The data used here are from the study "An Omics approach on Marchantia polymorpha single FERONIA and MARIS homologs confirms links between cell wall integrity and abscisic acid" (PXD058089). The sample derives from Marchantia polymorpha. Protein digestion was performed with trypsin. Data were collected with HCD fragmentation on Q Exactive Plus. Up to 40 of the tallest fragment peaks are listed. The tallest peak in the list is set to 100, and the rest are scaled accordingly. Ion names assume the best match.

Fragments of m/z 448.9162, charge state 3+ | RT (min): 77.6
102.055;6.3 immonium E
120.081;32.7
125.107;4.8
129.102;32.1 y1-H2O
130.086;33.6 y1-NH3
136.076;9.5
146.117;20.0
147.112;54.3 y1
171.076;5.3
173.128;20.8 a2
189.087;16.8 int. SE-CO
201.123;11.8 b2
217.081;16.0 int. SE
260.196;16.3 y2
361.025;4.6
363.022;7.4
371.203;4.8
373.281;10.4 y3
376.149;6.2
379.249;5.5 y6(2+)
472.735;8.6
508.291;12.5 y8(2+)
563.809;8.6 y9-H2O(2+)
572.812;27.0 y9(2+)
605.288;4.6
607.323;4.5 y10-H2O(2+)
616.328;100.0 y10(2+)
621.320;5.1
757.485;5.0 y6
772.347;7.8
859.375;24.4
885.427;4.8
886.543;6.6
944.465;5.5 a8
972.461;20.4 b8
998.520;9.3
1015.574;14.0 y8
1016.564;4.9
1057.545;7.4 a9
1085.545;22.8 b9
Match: LSEEELRDILK (prob. 0.99)
Modified residues: none
Calculated monoisotopic mass: 1343.7296 Da
Matched intensity: 72%
Bond coverage: 7 of 10
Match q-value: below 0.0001
Observed mass: 1343.727 Da
Order taken from the database: L6-D8